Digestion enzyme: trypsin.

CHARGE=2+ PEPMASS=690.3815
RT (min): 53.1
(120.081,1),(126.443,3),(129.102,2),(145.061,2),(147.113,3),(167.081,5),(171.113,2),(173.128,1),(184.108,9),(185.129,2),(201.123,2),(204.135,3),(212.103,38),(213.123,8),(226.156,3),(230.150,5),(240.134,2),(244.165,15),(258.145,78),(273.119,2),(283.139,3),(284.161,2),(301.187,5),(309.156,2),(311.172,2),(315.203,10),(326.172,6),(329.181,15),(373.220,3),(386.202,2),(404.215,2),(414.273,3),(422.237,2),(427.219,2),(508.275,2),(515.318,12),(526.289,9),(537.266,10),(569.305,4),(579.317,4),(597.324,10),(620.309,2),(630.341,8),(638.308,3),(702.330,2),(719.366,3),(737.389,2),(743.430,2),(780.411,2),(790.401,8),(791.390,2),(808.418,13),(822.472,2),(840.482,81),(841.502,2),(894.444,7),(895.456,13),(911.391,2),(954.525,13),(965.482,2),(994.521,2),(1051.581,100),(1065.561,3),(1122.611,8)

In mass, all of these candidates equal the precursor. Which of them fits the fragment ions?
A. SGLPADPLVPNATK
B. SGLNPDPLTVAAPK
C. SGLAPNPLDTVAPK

The answer is SGLAPNPLDTVAPK, option C.

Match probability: 0.99
Fragment annotation: {"y1-H2O": 129.102, "b2": 145.061, "y1": 147.113, "GL internal": 171.113, "TV-CO internal": 173.128, "PN-CO internal": 184.108, "LA internal": 185.129, "TV internal": 201.123, "PN internal": 212.103, "y2-H2O": 226.156, "a3": 230.150, "b3-H2O": 240.134, "y2": 244.165, "b3": 258.145, "APN internal": 283.139, "a4": 301.187, "PNP internal": 309.156, "b4-H2O": 311.172, "y3": 315.203, "PLD internal": 326.172, "b4": 329.181, "y4": 414.273, "PNPL internal": 422.237, "PLDT internal": 427.219, "y5": 515.318, "y10 2+": 526.289, "PNPLD internal": 537.266, "PLDTVA internal": 597.324, "b7-NH3": 620.309, "y6": 630.341, "y7": 743.430, "y8-H2O": 822.472, "y8": 840.482, "y9": 954.525, "y10": 1051.581, "b11": 1065.561, "y11": 1122.611}